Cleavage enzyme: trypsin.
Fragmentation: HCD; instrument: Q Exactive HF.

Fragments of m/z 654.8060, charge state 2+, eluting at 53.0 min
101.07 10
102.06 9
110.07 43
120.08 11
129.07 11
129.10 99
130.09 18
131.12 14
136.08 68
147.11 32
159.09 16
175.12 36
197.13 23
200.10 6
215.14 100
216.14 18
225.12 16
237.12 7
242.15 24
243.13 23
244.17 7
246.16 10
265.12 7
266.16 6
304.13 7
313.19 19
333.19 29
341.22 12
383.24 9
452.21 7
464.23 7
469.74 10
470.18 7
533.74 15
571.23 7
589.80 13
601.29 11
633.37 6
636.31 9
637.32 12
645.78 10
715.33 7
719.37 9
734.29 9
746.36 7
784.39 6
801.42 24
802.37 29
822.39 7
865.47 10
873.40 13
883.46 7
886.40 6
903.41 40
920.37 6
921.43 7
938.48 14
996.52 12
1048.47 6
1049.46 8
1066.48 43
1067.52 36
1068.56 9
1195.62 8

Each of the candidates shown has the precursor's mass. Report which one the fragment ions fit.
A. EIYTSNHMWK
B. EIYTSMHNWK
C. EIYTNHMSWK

Choice A (EIYTSNHMWK).

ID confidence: very high, 99%
Annotation: 215.14 a2, 129.10 y1-H2O, 136.08 immonium Y, 110.07 immonium H, 1066.48 y8, 903.41 y7, 147.11 y1, 333.19 y2, 802.37 y6, 243.13 b2, 130.09 y1-NH3, 225.12 b2-H2O, 159.09 immonium W, 533.74 y8²⁺, 601.29 y4, 102.06 a1, 1049.46 y8-NH3, 265.12 internal YT, 237.12 internal YT-CO, 715.33 y5, 470.18 internal SNHM, 452.21 y7²⁺, 464.23 y3, 1048.47 y8-H2O, 886.40 y7-NH3